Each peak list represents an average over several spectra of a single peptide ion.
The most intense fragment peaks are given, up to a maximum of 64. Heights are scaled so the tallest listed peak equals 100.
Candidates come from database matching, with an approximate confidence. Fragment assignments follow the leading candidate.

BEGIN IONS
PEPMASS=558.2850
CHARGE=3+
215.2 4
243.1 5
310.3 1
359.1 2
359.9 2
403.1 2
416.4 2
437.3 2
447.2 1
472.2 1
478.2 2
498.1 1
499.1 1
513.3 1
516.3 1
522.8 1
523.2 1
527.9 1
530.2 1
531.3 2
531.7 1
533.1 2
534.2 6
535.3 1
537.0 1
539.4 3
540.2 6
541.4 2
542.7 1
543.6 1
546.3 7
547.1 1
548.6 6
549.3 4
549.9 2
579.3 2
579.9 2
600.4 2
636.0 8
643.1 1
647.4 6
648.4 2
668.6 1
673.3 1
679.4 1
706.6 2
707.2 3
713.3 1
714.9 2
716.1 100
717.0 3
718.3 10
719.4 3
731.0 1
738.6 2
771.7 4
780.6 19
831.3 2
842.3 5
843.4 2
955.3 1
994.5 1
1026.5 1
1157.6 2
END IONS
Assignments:
m/z 534.2: y4
m/z 647.4: y5 +L
m/z 718.3: y6 +A
m/z 831.3: y7 +I
m/z 579.3: y9 2+ +YY
m/z 636.0: y10 2+ +L
m/z 716.1: y11 2+ +C[+57.0215]
m/z 780.6: y12 2+ +E
m/z 243.1: b2 +LE
m/z 842.3: b6
m/z 478.2: b7 2+ +I
m/z 535.3: y4 isotope
m/z 648.4: y5 isotope
m/z 719.4: y6 isotope
m/z 843.4: b6 isotope
ID: LEC[+57.0215]LYYIALSHYK
Reliability: 99%
Mods: carbamidomethylation on C3
Calculated mass: 1671.8331 Da
Bonds covered: 8 of 12
Source protein: Mitochondrial fission 1 protein (fis1, Q9USZ8)
Protein positions: 78-90
Taxon: Schizosaccharomyces pombe

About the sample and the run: Material from Schizosaccharomyces pombe was analysed. Acquired with CID fragmentation. Fragment m/z values are accurate only to about 0.5.